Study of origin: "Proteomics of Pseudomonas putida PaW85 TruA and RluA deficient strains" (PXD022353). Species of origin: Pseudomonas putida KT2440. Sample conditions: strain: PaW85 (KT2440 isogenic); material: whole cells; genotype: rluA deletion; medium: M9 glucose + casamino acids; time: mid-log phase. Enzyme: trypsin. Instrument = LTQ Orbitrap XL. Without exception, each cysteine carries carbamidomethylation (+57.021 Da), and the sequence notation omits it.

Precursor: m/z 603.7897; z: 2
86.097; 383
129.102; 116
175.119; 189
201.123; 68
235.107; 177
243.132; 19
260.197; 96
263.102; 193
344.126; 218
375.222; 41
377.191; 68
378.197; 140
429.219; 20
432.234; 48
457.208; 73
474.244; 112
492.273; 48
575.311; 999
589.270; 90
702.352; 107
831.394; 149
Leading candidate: DFIEIDGQNR
Estimated confidence: almost certain
PTMs: none
Cleavages seen: 6 of 9
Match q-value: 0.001
Organism: Pseudomonas putida
Observed mass: 1205.565 Da
Order not fixed by the main ion series: D1-F2, G7-N9
Ions assigned:
imm(L/I): 86.097
y1: 175.119
a2: 235.107
internal-IE: 243.132
b2: 263.102
y4: 474.244
y5: 589.270
y6: 702.352
y7: 831.394